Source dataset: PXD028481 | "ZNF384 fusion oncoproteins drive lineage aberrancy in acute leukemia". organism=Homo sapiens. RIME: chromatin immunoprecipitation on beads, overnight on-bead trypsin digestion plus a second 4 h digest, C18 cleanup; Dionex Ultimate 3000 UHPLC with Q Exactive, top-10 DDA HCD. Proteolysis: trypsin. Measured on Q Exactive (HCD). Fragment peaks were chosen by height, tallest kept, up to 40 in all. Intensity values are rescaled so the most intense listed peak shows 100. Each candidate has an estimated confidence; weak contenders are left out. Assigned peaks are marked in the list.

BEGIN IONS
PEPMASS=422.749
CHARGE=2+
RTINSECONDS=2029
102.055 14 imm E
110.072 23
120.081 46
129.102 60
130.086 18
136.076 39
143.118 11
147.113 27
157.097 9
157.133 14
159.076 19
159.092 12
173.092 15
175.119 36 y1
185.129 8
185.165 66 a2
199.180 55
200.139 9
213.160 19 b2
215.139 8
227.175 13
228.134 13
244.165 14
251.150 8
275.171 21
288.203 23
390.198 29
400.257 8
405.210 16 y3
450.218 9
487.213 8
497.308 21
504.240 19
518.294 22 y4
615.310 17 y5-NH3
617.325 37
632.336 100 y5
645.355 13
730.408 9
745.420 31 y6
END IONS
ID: VLNLTER - 99%
Modified residues: none
Molecular formula: C36H65N11O12
Theoretical neutral mass: 843.4814 Da
Intensity explained: 34%
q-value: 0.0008
Protein: Homeobox protein Hox-C9 (HOXC9, P31274)
Location: 228-234
Organism: Homo sapiens
Precursor neutral mass: 843.483 Da